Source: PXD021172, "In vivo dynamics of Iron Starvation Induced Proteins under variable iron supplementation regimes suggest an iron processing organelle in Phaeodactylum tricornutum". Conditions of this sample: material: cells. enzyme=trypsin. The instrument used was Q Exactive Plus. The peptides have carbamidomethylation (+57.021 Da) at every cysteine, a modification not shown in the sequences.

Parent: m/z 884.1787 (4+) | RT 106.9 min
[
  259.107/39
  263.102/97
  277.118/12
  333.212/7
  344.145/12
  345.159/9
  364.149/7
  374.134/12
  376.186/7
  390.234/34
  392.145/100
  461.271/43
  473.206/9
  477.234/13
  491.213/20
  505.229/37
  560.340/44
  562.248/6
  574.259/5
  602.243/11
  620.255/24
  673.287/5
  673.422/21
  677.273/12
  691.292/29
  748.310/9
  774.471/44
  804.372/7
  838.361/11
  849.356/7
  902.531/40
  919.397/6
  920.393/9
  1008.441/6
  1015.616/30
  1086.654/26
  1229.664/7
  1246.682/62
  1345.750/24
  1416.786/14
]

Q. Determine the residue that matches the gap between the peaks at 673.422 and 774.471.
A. The step is 101.049; threonine (T) has residue mass 101.048 and matches it.

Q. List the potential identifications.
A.
  [Acetyl]-SFDLDAFCTGLTAASSSSEQAVCALQTIVAGVSK (confidence 99%)

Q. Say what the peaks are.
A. 392.145 b3; 263.102 FD internal; 1246.682 y12; 774.471 y8; 560.340 y6; 461.271 y5; 902.531 y9; 259.107 b2-H2O; 505.229 b4; 390.234 y4; 1015.616 y10; 691.292 b6; 1086.654 y11; 1345.750 y13; 620.255 b5; 673.422 y7; 491.213 FDLD internal; 1416.786 y14; 477.234 a4; 344.145 DLD internal; 374.134 b3-H2O; 277.118 b2; 602.243 b5-H2O; 838.361 b7; 345.159 CAL internal; 1229.664 y12-NH3; 364.149 a3; 333.212 y3; 376.186 FDL internal; 673.287 b6-H2O

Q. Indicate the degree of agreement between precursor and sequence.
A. Taking 884.1748 as the calculated m/z, the error equals +4.4 ppm.

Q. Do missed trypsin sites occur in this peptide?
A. None.